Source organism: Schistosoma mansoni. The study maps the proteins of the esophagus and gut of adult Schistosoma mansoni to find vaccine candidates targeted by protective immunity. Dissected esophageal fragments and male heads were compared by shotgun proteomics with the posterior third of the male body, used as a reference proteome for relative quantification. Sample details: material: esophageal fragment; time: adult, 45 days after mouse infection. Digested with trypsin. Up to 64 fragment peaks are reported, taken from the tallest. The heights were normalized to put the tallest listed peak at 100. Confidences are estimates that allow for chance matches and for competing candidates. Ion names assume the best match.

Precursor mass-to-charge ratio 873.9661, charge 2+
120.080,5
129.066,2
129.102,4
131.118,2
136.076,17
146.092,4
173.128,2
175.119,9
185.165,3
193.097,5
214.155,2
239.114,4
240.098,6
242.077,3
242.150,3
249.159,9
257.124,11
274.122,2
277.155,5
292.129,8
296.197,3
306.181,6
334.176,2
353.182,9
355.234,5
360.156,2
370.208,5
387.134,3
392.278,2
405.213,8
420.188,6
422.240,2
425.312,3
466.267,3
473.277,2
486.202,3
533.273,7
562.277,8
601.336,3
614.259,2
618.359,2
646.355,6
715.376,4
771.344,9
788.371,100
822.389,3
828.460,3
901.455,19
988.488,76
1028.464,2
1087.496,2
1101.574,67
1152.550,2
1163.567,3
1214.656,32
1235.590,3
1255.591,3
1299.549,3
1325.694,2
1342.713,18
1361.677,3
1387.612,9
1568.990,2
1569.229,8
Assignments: 136.08 Imm-Y; 175.12 y1; 214.16 internal-QL-CO; 242.15 internal-QL; 249.16 a2; 257.12 internal-QQ; 277.16 b2; 292.13 internal-YQ; 355.23 internal-QLL; 370.21 internal-QQL; 387.13 internal-PEC[+57.0215]; 405.21 b3; 420.19 internal-YQQ; 486.20 internal-PEC[+57.0215]V; 533.27 b4; 562.28 y4; 614.26 internal-PEC[+57.0215]VQ; 618.36 a5; 646.36 b5; 771.34 y6-NH3; 788.37 y6; 828.46 b7-H2O; 901.46 y7; 988.49 y8; 1101.57 y9; 1214.66 y10; 1325.69 y11-NH3; 1342.71 y11
Candidate peptides:
1) LYQQLLSIPEC[+57.0215]VQR, probability 99%
Modifications: carbamidomethylation on C11; Theoretical neutral mass: 1745.9134 Da; Error: +2.4 ppm; Bond coverage: 9 of 13; Source protein: Putative programmed cell death 6-interacting protein (A0A3Q0KIV9); Location: 421-434; Taxon: Schistosoma mansoni